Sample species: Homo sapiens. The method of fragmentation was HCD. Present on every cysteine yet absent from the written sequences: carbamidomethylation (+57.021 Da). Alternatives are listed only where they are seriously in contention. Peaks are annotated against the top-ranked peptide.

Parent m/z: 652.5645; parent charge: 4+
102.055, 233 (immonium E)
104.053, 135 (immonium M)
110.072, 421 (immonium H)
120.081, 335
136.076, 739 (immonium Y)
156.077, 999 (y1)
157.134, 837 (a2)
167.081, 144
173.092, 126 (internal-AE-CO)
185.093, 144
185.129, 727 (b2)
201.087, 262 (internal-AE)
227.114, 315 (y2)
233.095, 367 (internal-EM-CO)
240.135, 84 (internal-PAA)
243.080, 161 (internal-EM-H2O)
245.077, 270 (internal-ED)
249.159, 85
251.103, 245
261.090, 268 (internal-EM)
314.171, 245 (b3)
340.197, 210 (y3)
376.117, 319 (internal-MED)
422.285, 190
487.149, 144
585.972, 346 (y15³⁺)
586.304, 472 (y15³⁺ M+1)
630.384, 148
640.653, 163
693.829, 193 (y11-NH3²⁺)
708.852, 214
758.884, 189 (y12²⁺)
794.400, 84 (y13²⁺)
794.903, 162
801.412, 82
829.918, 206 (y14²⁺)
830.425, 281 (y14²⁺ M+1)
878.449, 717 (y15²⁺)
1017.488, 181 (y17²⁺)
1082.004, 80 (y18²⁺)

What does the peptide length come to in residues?
22 amino acid residues.

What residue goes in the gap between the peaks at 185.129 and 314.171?
gap=129.042; residue=glutamate (E); residue mass=129.043

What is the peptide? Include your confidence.
#1 LAEMEDYPAALQHQHQYLELAH: high, 99%

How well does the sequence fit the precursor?
With a calculated m/z of 652.5629, the error comes to +2.5 ppm.

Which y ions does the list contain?
y1, y2, y3, y12, y13, y14, y15, y17 and y18.

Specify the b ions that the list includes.
b2 and b3.

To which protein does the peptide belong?
Tonsoku-like protein (TONSL, Q96HA7), residues 77 to 98.